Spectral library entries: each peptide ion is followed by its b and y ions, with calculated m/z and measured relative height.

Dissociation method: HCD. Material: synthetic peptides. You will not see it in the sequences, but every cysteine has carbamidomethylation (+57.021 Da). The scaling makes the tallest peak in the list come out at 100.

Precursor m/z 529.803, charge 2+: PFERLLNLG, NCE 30
(189.1234, 22) [y2]
(245.1284, 10) [b2]
(265.6397, 2) [b4^2]
(303.1663, 5) [y3]
(322.1818, 5) [b5^2]
(374.1711, 3) [b3]
(378.7238, 17) [b6^2]
(435.7452, 100) [b7^2]
(492.2873, 13) [b8^2]
(529.3344, 2) [y5]
(643.3562, 8) [b5]
(685.4355, 5) [y6]
(756.4403, 27) [b6]
(814.4781, 30) [y7]
(870.4832, 80) [b7]
(961.5466, 38) [y8]

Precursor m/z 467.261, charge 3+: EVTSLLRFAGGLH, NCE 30
(156.0768, 86) [y1]
(229.1183, 9) [b2]
(269.1608, 5) [y2]
(326.1823, 2) [y3]
(379.2088, 14) [y7^2]
(383.2037, 12) [y4]
(435.7509, 49) [y8^2]
(454.2408, 4) [y5]
(492.2929, 55) [y9^2]
(535.8089, 99) [y10^2]
(586.3328, 100) [y11^2]
(601.3093, 7) [y6]
(635.8669, 5) [y12^2]
(870.4944, 3) [y8]
(1017.5728, 11) [b9]
(1070.6106, 2) [y10]

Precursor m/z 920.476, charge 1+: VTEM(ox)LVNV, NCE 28
(201.1234, 5) [b2]
(232.1292, 8) [y2]
(330.1660, 10) [b3]
(331.1976, 3) [y3]
(444.2816, 2) [y4]
(477.2014, 50) [b4]
(590.2854, 100) [b5]
(591.3171, 5) [y5]
(689.3538, 44) [b6]
(720.3597, 3) [y6]
(803.3968, 16) [b7]
(821.4073, 2) [y7]

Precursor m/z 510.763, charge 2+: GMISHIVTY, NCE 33
(182.0812, 100) [y1]
(189.0692, 9) [b2]
(283.1288, 51) [y2]
(302.1533, 1) [b3]
(320.1678, 5) [b6^2]
(420.2258, 1) [b8^2]
(482.2520, 2) [y8^2]
(526.2442, 27) [b5]
(639.3283, 48) [b6]
(719.3723, 4) [y6]
(738.3967, 30) [b7]
(832.4564, 5) [y7]
(839.4444, 6) [b8]

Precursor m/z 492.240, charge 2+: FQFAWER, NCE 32
(175.1190, 10) [y1]
(276.1343, 28) [b2]
(304.1616, 4) [y2]
(423.2027, 2) [b3]
(490.2408, 12) [y3]
(561.2780, 24) [y4]
(708.3464, 100) [y5]
(836.4050, 9) [y6]

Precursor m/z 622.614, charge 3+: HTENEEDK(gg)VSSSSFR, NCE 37
(175.1190, 8) [y1]
(239.1139, 13) [b2]
(306.1246, 3) [b5^2]
(322.1874, 2) [y2]
(368.1565, 3) [b3]
(409.2194, 3) [y3]
(482.1994, 5) [b4]
(496.2514, 9) [y4]
(549.2283, 1) [b8^2]
(583.2834, 21) [y5]
(611.2420, 12) [b5]
(670.3155, 100) [y6]
(740.2845, 8) [b6]
(769.3839, 36) [y7]
(855.3115, 16) [b7]
(1011.5218, 2) [y8]
(1097.4495, 2) [b8]
(1126.5487, 2) [y9]

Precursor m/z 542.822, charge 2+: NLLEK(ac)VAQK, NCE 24
(147.1128, 8) [y1]
(228.1343, 47) [b2]
(275.1714, 5) [y2]
(341.2183, 24) [b3]
(346.2085, 11) [y3]
(429.2582, 20) [y7^2]
(445.2769, 8) [y4]
(470.2609, 5) [b4]
(485.8002, 7) [y8^2]
(615.3824, 19) [y5]
(640.3665, 3) [b5]
(739.4349, 4) [b6]
(744.4250, 63) [y6]
(810.4720, 2) [b7]
(857.5091, 100) [y7]
(938.5306, 2) [b8]
(970.5931, 1) [y8]

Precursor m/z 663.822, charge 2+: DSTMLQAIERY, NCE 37
(182.0812, 15) [y1]
(203.0663, 15) [b2]
(304.1139, 60) [b3]
(338.1823, 55) [y2]
(435.1544, 11) [b4]
(467.2249, 36) [y3]
(548.2385, 4) [b5]
(580.3090, 47) [y4]
(651.3461, 98) [y5]
(779.4046, 100) [y6]
(892.4887, 74) [y7]
(1023.5292, 15) [y8]

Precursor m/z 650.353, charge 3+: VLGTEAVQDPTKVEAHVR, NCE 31
(175.1190, 6) [y1]
(213.1598, 19) [b2]
(270.1812, 4) [b3]
(411.2463, 3) [y3]
(419.7483, 1) [y7^2]
(482.2834, 5) [y4]
(518.7985, 14) [y9^2]
(576.3120, 4) [y10^2]
(611.3260, 10) [y5]
(640.3413, 9) [y11^2]
(689.8755, 13) [y12^2]
(725.3940, 27) [y13^2]
(789.9153, 20) [y14^2]
(838.4894, 2) [y7]
(840.4392, 10) [y15^2]
(868.9500, 100) [y16^2]
(925.4919, 15) [y17^2]
(1036.5898, 24) [y9]
(1151.6167, 10) [y10]
(1279.6753, 8) [y11]

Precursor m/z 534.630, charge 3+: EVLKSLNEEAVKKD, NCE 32
(134.0448, 45) [y1]
(229.1183, 37) [b2]
(262.1397, 62) [y2]
(280.6738, 23) [y5^2]
(345.1951, 15) [y6^2]
(390.2347, 57) [y3]
(409.7163, 12) [y7^2]
(466.7378, 19) [y8^2]
(489.3031, 35) [y4]
(523.2798, 44) [y9^2]
(560.3402, 82) [y5]
(566.7958, 35) [y10^2]
(630.8433, 50) [y11^2]
(670.8746, 13) [b12^2]
(687.3854, 100) [y12^2]
(689.3828, 46) [y6]
(734.9221, 15) [b13^2]
(736.9196, 10) [y13^2]
(784.4564, 11) [b7]
(818.4254, 26) [y7]
(932.4683, 8) [y8]
(1132.5845, 15) [y10]